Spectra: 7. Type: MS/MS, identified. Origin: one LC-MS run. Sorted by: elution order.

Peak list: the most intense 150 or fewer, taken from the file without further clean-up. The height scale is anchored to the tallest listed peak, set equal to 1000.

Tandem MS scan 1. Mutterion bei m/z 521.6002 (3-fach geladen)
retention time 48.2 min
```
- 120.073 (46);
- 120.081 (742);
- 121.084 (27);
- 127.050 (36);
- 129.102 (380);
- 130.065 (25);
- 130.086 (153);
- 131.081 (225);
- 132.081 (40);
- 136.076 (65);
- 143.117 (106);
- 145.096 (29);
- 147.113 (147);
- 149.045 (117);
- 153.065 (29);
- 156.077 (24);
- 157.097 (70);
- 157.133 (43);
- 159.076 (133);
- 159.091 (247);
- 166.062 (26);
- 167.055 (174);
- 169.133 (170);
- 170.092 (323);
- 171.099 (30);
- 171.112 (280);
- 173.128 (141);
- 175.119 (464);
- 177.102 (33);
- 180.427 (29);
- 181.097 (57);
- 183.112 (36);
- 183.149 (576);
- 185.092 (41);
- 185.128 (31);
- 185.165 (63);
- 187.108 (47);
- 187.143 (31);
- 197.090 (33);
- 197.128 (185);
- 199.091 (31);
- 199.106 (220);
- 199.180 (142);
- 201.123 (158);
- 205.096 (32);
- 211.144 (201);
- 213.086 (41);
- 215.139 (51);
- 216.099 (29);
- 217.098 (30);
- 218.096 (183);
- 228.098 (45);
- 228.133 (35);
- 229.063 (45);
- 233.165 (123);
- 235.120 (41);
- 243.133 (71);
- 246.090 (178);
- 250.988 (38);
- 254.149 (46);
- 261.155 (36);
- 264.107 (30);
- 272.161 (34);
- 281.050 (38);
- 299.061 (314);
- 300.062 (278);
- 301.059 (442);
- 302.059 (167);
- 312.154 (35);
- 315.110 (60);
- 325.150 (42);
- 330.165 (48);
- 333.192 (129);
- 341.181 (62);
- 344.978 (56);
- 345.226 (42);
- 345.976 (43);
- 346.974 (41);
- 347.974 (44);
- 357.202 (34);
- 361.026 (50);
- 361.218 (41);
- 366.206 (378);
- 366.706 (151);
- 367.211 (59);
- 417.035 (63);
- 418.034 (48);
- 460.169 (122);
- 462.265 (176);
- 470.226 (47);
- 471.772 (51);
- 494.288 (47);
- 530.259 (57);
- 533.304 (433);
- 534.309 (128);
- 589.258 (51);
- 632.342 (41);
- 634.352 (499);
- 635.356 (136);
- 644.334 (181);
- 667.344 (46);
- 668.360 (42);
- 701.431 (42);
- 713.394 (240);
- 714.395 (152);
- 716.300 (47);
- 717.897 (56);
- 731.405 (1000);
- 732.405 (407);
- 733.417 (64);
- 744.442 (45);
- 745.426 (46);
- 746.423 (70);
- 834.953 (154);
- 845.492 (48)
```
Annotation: 175.12 (y1 +R) | 361.22 (y3 +SV) | 462.27 (y4 +T) | 533.30 (y5 +A) | 634.35 (y6 +T) | 731.41 (y7 +P) | 366.21 (y7 2+) | 246.09 (b2 +NM) | 713.39 (y7-H2O) | 357.20 (y7-H2O 2+) | 229.06 (b2-NH3) | 315.11 (b3-H2O) | 218.10 (a2) | 254.15 (ASL-H2O internal) | 272.16 (ASL internal) | 312.15 (SLE-H2O internal) | 330.17 (SLE internal) | 366.71 (y7 2+ M+1) | 367.21 (y7 2+ M+2) | 534.31 (y5 M+1) | 635.36 (y6 M+1) | 714.40 (y7-H2O M+1) | 732.41 (y7 M+1) | 733.42 (y7 M+2)
Peptide call: NMSASLEVPTATSVR (prob. 99%)

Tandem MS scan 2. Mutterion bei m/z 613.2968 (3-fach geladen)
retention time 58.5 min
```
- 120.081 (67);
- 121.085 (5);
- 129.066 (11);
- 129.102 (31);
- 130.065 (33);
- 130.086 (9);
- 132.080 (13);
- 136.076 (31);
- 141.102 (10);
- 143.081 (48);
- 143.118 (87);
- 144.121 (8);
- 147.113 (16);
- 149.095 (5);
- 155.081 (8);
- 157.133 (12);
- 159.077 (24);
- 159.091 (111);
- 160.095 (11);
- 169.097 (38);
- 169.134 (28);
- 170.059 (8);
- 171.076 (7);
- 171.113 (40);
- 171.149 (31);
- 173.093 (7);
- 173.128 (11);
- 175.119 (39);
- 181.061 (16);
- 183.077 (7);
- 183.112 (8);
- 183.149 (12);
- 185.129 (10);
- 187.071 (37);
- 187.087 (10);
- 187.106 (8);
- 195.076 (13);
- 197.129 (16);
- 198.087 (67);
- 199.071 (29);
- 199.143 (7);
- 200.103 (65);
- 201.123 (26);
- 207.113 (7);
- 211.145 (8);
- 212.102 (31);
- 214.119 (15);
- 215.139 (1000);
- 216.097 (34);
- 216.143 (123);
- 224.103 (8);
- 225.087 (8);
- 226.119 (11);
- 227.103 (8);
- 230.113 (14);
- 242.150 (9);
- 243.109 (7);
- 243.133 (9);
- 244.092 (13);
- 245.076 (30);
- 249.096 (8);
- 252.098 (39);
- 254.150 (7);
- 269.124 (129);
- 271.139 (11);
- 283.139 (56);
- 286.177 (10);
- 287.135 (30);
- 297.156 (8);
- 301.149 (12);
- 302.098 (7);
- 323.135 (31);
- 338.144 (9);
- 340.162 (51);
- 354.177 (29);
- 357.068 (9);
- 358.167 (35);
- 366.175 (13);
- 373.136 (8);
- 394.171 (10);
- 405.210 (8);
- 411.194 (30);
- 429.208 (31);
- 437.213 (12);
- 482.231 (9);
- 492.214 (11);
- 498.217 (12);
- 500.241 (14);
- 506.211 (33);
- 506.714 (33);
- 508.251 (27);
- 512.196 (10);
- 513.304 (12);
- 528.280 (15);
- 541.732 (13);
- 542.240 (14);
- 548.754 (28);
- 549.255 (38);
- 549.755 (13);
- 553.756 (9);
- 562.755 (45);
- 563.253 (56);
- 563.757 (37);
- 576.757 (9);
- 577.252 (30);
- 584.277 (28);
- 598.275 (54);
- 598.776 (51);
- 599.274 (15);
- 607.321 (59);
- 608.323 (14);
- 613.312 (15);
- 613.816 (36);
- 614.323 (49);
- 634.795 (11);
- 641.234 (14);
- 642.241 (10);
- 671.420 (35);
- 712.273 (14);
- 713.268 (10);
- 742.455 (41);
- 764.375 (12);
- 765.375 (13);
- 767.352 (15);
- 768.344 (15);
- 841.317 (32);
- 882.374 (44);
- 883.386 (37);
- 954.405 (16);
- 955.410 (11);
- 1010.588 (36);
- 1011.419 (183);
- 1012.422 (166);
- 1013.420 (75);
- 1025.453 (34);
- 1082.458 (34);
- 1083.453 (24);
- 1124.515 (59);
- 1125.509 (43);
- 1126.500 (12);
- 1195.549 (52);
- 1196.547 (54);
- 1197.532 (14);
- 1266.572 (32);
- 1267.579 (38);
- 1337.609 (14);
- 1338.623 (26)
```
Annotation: 215.14 (y2 +PV) | 286.18 (y3 +A) | 171.11 (b2 +GL) | 242.15 (b3 +A) | 508.25 (b5 +EH) | 607.32 (b6 +V) | 767.35 (b7 +C[Carbamidomethyl]) | 882.37 (b8 +D) | 1011.42 (b9 +E) | 506.21 (b9 2+) | 1124.52 (b10 +L) | 562.76 (b10 2+) | 1195.55 (b11 +A) | 598.28 (b11 2+) | 1266.57 (b12 +A) | 1337.61 (b13 +A) | 197.13 (y2-H2O) | 553.76 (b10-H2O 2+) | 768.34 (b15-NH3 2+) | 143.12 (a2) | 141.10 (AP-CO internal) | 143.08 (AA internal) | 157.13 (LA-CO internal) | 159.08 (SA internal) | 169.10 (AP internal) | 185.13 (LA internal) | 198.09 (QS-H2O internal) | 200.10 (AQ internal) | 214.12 (AAA internal) | 216.10 (QS internal) | 243.13 (EL internal) | 245.08 (DE internal) | 269.12 (AQS-H2O internal) | 271.14 (AAQ internal) | 287.14 (AQS internal) | 338.14 (AEH internal) | 358.17 (DEL internal) | 366.18 (EHV internal) | 437.21 (AEHV internal) | 512.20 (HVC[Carbamidomethyl]D internal) | 144.12 (a2 M+1) | 216.14 (y2 M+1) | 506.71 (b9 2+ M+1) | 563.25 (b10 2+ M+1) | 563.76 (b10 2+ M+2) | 598.78 (b11 2+ M+1) | 599.27 (b11 2+ M+2) | 608.32 (b6 M+1) | 883.39 (b8 M+1) | 1012.42 (b9 M+1) | 1013.42 (b9 M+2) | 1125.51 (b10 M+1) | 1126.50 (b10 M+2) | 1196.55 (b11 M+1) | 1197.53 (b11 M+2) | 1267.58 (b12 M+1)
Peptide call: GLAEHVC[Carbamidomethyl]DELAAAQSAPV (prob. 99%)

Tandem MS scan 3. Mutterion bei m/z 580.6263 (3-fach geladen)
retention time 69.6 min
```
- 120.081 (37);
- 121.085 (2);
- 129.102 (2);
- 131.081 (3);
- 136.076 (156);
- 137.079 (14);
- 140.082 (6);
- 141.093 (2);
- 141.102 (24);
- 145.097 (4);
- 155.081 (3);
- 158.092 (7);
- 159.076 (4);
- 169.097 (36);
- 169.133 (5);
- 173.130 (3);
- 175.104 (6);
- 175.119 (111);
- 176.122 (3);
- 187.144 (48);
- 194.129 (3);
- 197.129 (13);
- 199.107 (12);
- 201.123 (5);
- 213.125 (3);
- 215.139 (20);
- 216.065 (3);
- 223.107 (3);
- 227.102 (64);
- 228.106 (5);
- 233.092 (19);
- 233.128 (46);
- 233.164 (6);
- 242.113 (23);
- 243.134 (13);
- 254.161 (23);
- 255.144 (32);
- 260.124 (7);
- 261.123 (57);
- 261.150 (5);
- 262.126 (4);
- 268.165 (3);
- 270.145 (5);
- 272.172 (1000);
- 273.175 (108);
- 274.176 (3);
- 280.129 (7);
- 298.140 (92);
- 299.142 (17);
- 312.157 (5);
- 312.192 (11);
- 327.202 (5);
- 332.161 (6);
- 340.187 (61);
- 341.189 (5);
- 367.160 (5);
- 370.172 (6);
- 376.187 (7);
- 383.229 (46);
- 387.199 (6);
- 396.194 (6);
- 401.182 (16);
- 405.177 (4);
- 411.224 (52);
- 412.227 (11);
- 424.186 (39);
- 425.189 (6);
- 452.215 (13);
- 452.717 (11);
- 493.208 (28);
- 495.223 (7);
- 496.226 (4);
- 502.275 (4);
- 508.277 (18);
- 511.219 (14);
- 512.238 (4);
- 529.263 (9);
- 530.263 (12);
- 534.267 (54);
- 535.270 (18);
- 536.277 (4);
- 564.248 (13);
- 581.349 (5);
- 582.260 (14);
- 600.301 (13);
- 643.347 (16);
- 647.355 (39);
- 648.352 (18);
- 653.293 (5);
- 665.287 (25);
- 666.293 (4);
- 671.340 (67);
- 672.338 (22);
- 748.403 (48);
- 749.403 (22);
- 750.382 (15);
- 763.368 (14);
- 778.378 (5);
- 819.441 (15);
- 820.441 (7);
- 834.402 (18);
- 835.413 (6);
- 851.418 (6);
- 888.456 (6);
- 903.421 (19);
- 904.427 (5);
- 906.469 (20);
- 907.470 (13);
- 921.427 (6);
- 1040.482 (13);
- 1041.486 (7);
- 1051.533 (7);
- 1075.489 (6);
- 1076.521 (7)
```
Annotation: 175.12 (y1 +R) | 272.17 (y2 +P) | 387.20 (y3 +D) | 534.27 (y4 +F) | 647.36 (y5 +L) | 748.40 (y6 +T) | 819.44 (y7 +A) | 906.47 (y8 +S) | 169.10 (b2 +AP) | 298.14 (b3 +E) | 411.22 (b4 +I) | 508.28 (b5 +P) | 671.34 (b6 +Y) | 834.40 (b7 +Y) | 158.09 (y1-NH3) | 254.16 (y2-H2O) | 255.14 (y2-NH3) | 370.17 (y3-NH3) | 888.46 (y8-H2O) | 280.13 (b3-H2O) | 903.42 (b8-H2O) | 141.10 (a2) | 270.15 (a3) | 383.23 (a4) | 643.35 (a6) | 131.08 (SA-CO internal) | 159.08 (SA internal) | 187.14 (TL-CO internal) | 197.13 (TL-H2O internal) | 199.11 (PE-CO internal) | 215.14 (TL internal) | 227.10 (PE internal) | 233.13 (PY-CO internal) | 242.11 (SAT-H2O internal) | 243.13 (EI internal) | 260.12 (SAT internal) | 261.12 (PY internal) | 340.19 (PEI internal) | 376.19 (LFD internal) | 424.19 (PYY internal) | 511.22 (PYYS internal) | 582.26 (PYYSA internal) | 600.30 (PEIPY internal) | 763.37 (PEIPYY internal) | 120.08 (imm. F) | 136.08 (imm. Y) | 121.09 (imm. F M+1) | 137.08 (imm. Y M+1) | 176.12 (y1 M+1) | 228.11 (PE internal M+1) | 262.13 (PY internal M+1) | 273.18 (y2 M+1) | 274.18 (y2 M+2) | 299.14 (b3 M+1) | 341.19 (PEI internal M+1) | 412.23 (b4 M+1) | 425.19 (PYY internal M+1) | 535.27 (y4 M+1) | 536.28 (y4 M+2) | 648.35 (y5 M+1) | 672.34 (b6 M+1) | 749.40 (y6 M+1) | 820.44 (y7 M+1) | 835.41 (b7 M+1) | 904.43 (b8-H2O M+1) | 907.47 (y8 M+1)
Peptide call: APEIPYYSATLFDPR (prob. 99%)

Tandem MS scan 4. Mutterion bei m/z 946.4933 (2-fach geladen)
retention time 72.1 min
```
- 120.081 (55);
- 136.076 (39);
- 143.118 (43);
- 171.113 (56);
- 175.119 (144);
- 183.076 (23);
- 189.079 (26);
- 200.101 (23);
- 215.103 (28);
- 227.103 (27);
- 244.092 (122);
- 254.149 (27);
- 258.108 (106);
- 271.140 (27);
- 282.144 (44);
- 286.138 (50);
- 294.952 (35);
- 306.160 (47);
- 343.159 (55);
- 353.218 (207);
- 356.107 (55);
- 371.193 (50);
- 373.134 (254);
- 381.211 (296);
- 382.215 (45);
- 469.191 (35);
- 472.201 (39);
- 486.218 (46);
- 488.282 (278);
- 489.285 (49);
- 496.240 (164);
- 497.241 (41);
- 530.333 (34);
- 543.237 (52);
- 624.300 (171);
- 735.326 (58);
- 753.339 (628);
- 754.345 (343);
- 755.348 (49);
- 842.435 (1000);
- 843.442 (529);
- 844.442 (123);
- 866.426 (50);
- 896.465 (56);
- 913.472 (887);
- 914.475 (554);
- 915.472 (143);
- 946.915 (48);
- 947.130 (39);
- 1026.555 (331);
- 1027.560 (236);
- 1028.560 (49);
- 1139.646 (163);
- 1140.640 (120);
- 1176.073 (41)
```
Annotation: 175.12 (y1 +R) | 488.28 (y4 +LAE) | 842.44 (y8) | 913.47 (y9 +A) | 1026.56 (y10 +I) | 1139.65 (y11 +L) | 282.14 (b3 +[Gln->pyro-Glu]-QVA) | 381.21 (b4 +V) | 496.24 (b5 +D) | 624.30 (b6 +Q) | 753.34 (b7 +E) | 866.43 (b8 +L) | 735.33 (b7-H2O) | 254.15 (a3) | 353.22 (a4) | 143.12 (VA-CO internal) | 171.11 (VA internal) | 215.10 (VD internal) | 244.09 (DQ internal) | 258.11 (QE internal) | 286.14 (AVD internal) | 343.16 (VDQ internal) | 371.19 (QEL internal) | 373.13 (DQE internal) | 472.20 (VDQE internal) | 486.22 (DQEL internal) | 382.22 (b4 M+1) | 489.29 (y4 M+1) | 497.24 (b5 M+1) | 754.35 (b7 M+1) | 755.35 (b7 M+2) | 843.44 (y8 M+1) | 844.44 (y8 M+2) | 914.48 (y9 M+1) | 915.47 (y9 M+2) | 1027.56 (y10 M+1) | 1028.56 (y10 M+2) | 1140.64 (y11 M+1)
Peptide call: [Gln->pyro-Glu]-QVAVDQELIAPAADLAER (prob. 99%)

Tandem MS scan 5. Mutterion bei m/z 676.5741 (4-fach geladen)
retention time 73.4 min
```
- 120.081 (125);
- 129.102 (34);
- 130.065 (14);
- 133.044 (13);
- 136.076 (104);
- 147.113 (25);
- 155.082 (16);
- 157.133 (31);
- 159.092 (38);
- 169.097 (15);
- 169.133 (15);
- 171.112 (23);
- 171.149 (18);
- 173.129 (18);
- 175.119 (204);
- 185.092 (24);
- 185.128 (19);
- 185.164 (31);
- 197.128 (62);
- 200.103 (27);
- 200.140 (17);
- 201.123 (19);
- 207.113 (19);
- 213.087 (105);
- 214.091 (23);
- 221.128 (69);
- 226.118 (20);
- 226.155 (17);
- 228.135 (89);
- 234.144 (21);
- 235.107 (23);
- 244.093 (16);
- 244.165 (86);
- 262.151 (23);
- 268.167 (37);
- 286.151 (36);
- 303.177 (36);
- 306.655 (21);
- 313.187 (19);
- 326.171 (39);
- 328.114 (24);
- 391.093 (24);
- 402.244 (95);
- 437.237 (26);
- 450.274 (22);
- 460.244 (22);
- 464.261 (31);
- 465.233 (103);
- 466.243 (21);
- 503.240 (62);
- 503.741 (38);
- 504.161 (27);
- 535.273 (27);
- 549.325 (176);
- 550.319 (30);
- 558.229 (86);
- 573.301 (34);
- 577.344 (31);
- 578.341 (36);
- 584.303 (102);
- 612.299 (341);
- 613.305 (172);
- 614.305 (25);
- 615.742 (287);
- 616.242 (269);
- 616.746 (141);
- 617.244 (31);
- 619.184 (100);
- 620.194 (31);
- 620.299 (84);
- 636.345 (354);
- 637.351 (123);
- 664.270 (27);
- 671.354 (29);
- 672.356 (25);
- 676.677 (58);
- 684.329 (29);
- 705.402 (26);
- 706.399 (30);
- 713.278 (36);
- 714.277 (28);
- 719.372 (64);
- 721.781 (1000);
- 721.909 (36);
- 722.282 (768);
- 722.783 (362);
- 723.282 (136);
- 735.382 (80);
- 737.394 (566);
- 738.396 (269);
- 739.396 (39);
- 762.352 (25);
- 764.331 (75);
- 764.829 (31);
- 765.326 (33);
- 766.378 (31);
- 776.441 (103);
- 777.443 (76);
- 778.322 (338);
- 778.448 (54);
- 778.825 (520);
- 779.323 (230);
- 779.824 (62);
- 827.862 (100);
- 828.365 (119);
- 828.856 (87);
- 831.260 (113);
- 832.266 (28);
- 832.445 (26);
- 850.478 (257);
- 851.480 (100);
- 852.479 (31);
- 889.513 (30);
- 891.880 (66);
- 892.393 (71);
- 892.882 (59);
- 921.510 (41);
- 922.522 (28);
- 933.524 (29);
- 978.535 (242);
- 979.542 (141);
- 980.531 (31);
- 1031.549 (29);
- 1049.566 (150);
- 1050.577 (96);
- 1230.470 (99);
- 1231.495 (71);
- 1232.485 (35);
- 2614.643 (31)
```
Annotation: 175.12 (y1 +R) | 303.18 (y2 +Q) | 402.24 (y3 +V) | 636.35 (y5 +SF) | 737.39 (y6 +T) | 850.48 (y7 +L) | 921.51 (y8 +A) | 978.54 (y9 +G) | 1049.57 (y10 +A) | 465.23 (b4) | 612.30 (b5 +F) | 306.66 (b5 2+) | 558.23 (b9 2+) | 1230.47 (b10 +D) | 615.74 (b10 2+) | 664.27 (b11 2+ +P) | 721.78 (b12 2+ +D) | 778.32 (b13 2+ +L) | 827.86 (b14 2+ +V) | 891.88 (b16 2+ +AG) | 286.15 (y2-NH3) | 719.37 (y6-H2O) | 1031.55 (y10-H2O) | 713.28 (b12-NH3 2+) | 437.24 (a4) | 584.30 (a5) | 157.13 (AL-CO internal) | 171.11 (VA internal) | 185.09 (DP-CO internal) | 185.13 (AL internal) | 200.10 (AGA internal) | 200.14 (VQ-CO internal) | 207.11 (SF-CO internal) | 213.09 (DP internal) | 228.14 (VQ internal) | 235.11 (SF internal) | 313.19 (AGAL internal) | 326.17 (PDL internal) | 328.11 (DDP internal) | 391.09 (C[Carbamidomethyl]DD internal) | 504.16 (PMC[Carbamidomethyl]D internal) | 619.18 (PMC[Carbamidomethyl]DD internal) | 120.08 (imm. F) | 133.04 (imm. C(cam)) | 214.09 (DP internal M+1) | 466.24 (b4 M+1) | 613.31 (b5 M+1) | 614.31 (b5 M+2) | 616.24 (b10 2+ M+1) | 616.75 (b10 2+ M+2) | 617.24 (b10 2+ M+3) | 620.19 (PMC[Carbamidomethyl]DD internal M+1) | 637.35 (y5 M+1) | 722.28 (b12 2+ M+1) | 722.78 (b12 2+ M+2) | 723.28 (b12 2+ M+3) | 738.40 (y6 M+1) | 739.40 (y6 M+2) | 778.83 (b13 2+ M+1) | 779.32 (b13 2+ M+2) | 779.82 (b13 2+ M+3) | 828.37 (b14 2+ M+1) | 828.86 (b14 2+ M+2) | 851.48 (y7 M+1) | 852.48 (y7 M+2) | 892.39 (b16 2+ M+1) | 892.88 (b16 2+ M+2) | 922.52 (y8 M+1) | 979.54 (y9 M+1) | 980.53 (y9 M+2) | 1050.58 (y10 M+1)
Peptide call: RGNHFPMC[Carbamidomethyl]DDPDLVAGALTSFVQR (prob. 99%)

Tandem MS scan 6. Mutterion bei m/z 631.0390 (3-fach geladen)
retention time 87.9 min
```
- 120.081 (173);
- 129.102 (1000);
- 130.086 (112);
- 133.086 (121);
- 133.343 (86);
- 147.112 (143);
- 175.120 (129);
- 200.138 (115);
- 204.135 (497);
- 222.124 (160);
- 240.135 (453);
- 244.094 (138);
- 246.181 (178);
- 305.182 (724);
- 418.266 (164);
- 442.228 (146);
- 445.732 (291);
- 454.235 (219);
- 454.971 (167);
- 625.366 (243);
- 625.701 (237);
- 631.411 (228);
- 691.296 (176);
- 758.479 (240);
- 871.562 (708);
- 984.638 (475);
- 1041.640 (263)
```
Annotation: 147.11 (y1 +K) | 204.14 (y2 +G) | 305.18 (y3 +T) | 418.27 (y4 +L) | 758.48 (y7 +NLL) | 871.56 (y8 +L) | 984.64 (y9 +I) | 454.24 (b8 2+) | 129.10 (y1-H2O) | 130.09 (y1-NH3) | 240.14 (b2-H2O) | 625.37 (p-NH3 3+) | 244.09 (DQ internal) | 442.23 (DQVV internal) | 625.70 (p-NH3 3+ M+1)
Peptide call: EKDQVVAHILNLLLTGK (prob. 90%)

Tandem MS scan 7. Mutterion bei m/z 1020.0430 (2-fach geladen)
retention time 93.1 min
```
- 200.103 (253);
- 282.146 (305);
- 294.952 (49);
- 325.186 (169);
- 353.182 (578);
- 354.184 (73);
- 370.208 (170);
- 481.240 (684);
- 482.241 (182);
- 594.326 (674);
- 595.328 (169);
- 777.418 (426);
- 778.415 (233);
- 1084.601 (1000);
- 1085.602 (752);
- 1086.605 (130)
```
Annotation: 777.42 (y6) | 1084.60 (y9 +PPL) | 282.15 (b3 +[Gln->pyro-Glu]-QGI) | 353.18 (b4 +A) | 481.24 (b5 +Q) | 594.33 (b6 +L) | 325.19 (a4) | 200.10 (AQ internal) | 370.21 (GIAQ internal) | 354.18 (b4 M+1) | 482.24 (b5 M+1) | 595.33 (b6 M+1) | 778.42 (y6 M+1) | 1085.60 (y9 M+1) | 1086.61 (y9 M+2)
Peptide call: [Gln->pyro-Glu]-QGIAQLFDVPPLPYQELK (prob. 90%)

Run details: In terms of species, the sample is from Mycobacterium tuberculosis TBR27. Experimental condition: material: inner membrane domain fraction; medium: Middlebrook 7H9 with OADC. The digestion used trypsin. Note that the instrument was Q Exactive.